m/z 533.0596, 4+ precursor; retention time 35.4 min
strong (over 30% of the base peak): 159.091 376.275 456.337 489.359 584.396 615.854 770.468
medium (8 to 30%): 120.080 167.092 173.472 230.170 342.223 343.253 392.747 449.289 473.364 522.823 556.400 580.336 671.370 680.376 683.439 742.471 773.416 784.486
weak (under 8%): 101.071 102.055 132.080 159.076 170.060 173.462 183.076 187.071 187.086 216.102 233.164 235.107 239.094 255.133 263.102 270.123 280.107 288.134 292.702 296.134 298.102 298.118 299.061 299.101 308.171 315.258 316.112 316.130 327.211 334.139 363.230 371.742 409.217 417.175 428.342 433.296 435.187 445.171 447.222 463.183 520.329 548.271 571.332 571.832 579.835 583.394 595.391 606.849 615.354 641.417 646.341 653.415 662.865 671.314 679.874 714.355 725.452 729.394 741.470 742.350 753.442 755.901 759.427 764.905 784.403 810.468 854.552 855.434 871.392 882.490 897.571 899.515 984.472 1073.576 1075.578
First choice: (+229.16)-ILQWEADFLTH(+57.02)LK(+229.16)
Conf.: probable, 90%
Other candidates: nothing close
Mods: a TMT 6/10/11-plex tag on the N-terminus, carbamidomethylation on H11 and a TMT 6/10/11-plex tag on K13 | Formula: C95[13C]8H159N21[15N]2O25 | Calculated monoisotopic mass: 2128.2087 Da | Precursor mass error: +0.3 ppm | Matched intensity: 82% | Backbone bonds with an ion: 12 of 12 | Protein: ATP synthase subunit alpha (CTHT_0073120, G0SHR7) | Position in protein: 502-514 | Organism: Chaetomium thermophilum | Order taken from the database: none
Assigned peaks: 101.071 is immonium Q, 102.055 is immonium E, 120.080 is immonium F, 159.076 is internal-AD-CO, 159.091 is immonium W, 187.071 is internal-AD, 230.170 is cleaved tag, 235.107 is internal-DF-CO, 263.102 is internal-DF, 288.134 is internal-WE-CO, 296.134 is internal-TH(+57.02), 298.102 is internal-EAD-H2O, 298.118 is internal-WE-H2O, 308.171 is internal-H(+57.02)L, 315.258 is a1, 316.112 is internal-EAD, 316.130 is internal-WE, 334.139 is internal-ADF, 342.223 is y3(2+), 343.253 is b1, 376.275 is y1, 392.747 is y4(2+), 409.217 is internal-LTH(+57.02), 428.342 is a2, 447.222 is internal-ADFL, 449.289 is y5(2+), 456.337 is b2, 463.183 is internal-EADF, 489.359 is y2, 522.823 is y6(2+), 556.400 is a3, 571.332 is y7-H2O(2+), 571.832 is y7-H2O(2+) 13C, 580.336 is y7(2+), 584.396 is b3, 606.849 is y8-H2O(2+), 615.854 is y8(2+), 671.370 is y9-H2O(2+), 680.376 is y9(2+), 683.439 is y3, 753.442 is b4-NH3, 764.905 is y10-NH3(2+), 770.468 is b4, 773.416 is y10(2+), 784.486 is y4, 882.490 is b5-NH3, 897.571 is y5, 899.515 is b5

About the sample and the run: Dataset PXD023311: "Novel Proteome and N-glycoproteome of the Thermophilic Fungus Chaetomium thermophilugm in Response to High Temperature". Species: Thermochaetoides thermophila. Sample details: strain: CGMCC 3.17990; material: mycelium; medium: CCM medium; time: 3 days growth; temperature: 30, 50 and 55 °C mixed in one TMT set; fraction: 16. Protease for the digest: trypsin. Mass spectrometer: Q Exactive Plus. Fragmentation method: HCD.